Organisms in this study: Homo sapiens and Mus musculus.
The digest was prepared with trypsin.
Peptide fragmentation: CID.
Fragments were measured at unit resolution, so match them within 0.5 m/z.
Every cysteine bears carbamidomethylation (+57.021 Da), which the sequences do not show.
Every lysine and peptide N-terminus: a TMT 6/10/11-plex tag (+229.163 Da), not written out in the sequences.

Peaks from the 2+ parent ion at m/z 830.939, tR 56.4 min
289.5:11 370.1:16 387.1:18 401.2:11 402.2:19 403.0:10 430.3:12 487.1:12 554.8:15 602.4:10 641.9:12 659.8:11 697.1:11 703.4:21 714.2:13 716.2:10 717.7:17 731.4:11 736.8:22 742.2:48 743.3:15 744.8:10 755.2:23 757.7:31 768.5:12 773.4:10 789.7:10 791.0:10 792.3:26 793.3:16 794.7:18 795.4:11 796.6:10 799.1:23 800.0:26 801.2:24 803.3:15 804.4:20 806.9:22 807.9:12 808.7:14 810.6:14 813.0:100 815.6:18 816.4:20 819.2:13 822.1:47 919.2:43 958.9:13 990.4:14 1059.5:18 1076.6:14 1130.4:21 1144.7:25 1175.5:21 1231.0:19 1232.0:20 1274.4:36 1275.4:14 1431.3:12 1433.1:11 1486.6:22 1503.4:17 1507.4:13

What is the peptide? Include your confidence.
SLTATSEAANVPDR (99%)

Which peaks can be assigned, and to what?
- y3-NH3, 370.1
- y3, 387.1
- a2, 402.2
- b2, 430.3
- b4, 602.4
- b5, 703.4
- y7, 742.2
- y7 isotope, 743.3
- precursor-H2O²⁺, 822.1
- b7, 919.2
- b8, 990.4
- y10, 1059.5
- y11, 1130.4
- b10, 1175.5
- b11, 1274.4
- b11 isotope, 1275.4
- b13, 1486.6

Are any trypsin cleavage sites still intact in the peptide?
Count: 0.

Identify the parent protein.
Oxidation resistance protein 1 (Oxr1, Q4KMM3, Mus musculus), residues 380 to 393.

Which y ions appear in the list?
y3, y7, y10 and y11.